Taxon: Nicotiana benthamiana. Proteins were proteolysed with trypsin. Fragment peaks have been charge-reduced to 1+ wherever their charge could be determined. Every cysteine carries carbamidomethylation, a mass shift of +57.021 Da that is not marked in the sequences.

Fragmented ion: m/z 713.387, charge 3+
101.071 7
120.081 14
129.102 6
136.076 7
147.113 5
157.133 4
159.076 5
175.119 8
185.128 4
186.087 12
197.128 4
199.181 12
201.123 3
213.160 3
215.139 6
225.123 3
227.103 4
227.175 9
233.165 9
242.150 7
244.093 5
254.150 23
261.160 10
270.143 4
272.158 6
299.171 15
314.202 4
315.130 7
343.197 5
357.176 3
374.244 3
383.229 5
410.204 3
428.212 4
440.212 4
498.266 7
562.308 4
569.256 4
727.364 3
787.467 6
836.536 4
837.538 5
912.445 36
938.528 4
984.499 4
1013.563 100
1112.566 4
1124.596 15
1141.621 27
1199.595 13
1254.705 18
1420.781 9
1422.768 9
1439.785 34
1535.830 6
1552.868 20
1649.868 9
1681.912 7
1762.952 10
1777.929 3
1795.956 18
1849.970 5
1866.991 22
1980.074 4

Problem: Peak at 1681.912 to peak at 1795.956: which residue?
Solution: A gap of 114.044 fits asparagine (N), residue mass 114.043.

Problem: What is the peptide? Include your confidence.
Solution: GTIANEIGQIQPELEELKR, very high, 99%

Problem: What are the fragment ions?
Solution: 1013.563 is y8, 1439.785 is y12, 1141.621 is y9, 254.150 is b3-H2O, 1866.991 is y16, 1552.868 is y13, 1795.956 is y15, 1254.705 is y10, 1124.596 is y9-NH3, 299.171 is int IAN, 186.087 is int AN, 1422.768 is y12-NH3, 175.119 is y1, 1681.912 is y14, 315.130 is int ANE, 101.071 is Q immonium, 242.150 is int QI, 272.158 is b3, 215.139 is int TI, 1535.830 is y13-NH3, 787.467 is y6, 244.093 is int NE, 1849.970 is y16-NH3, 159.076 is b2, 343.197 is b4, 569.256 is b6-NH3, 185.128 is int IA, 428.212 is int IANE, 440.212 is b5-NH3, 157.133 is int IA-CO, 562.308 is y9-H2O(2+), 197.128 is int TI-H2O, 227.103 is int PE, 1980.074 is y17, 357.176 is int NEI, 1777.929 is y15-H2O

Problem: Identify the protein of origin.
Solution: Structural maintenance of chromosomes protein (LOC107814936, A0A1S4C432, Nicotiana tabacum), residues 738 to 756.